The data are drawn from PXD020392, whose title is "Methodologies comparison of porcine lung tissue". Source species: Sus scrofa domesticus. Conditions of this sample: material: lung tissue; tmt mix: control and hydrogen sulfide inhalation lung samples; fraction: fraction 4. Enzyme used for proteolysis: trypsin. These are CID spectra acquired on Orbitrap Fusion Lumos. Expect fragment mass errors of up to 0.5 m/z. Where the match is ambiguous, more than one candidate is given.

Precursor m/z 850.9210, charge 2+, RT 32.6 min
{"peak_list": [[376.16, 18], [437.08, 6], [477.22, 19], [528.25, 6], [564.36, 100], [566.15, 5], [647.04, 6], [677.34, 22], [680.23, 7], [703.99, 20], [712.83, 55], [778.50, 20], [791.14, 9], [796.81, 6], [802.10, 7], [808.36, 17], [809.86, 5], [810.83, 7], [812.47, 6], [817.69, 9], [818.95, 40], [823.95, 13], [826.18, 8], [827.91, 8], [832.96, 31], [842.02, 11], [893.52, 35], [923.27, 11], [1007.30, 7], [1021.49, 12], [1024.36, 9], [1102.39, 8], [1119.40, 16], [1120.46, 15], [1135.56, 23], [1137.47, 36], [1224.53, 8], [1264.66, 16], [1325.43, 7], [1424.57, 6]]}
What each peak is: 376.16 -> y1 +K[+229.1629], 477.22 -> y2 +T, 564.36 -> y3 +S, 677.34 -> y4 +I, 778.50 -> y5 +T, 893.52 -> y6 +D, 1021.49 -> y7 +Q, 1135.56 -> y8 +N, 1264.66 -> y9 +E, 1424.57 -> y10 +C[+57.0215], 712.83 -> y10++, 437.08 -> b3 +YIC[+57.0215], 566.15 -> b4 +E, 680.23 -> b5 +N, 808.36 -> b6 +Q, 923.27 -> b7 +D, 1024.36 -> b8 +T, 1137.47 -> b9 +I, 1224.53 -> b10 +S, 1325.43 -> b11 +T, 703.99 -> y10-H2O++, 1007.30 -> b8-NH3, 1119.40 -> b9-H2O, 842.02 -> parent-H2O++
Interpretation: YIC[+57.0215]ENQDTISTK[+229.1629]
Conf.: confident, 99%
Monoisotopic mass: 1699.8290 Da
Error: -0.9 ppm
Backbone bonds with an ion: 10 of 11
Observed mass: 1699.827 Da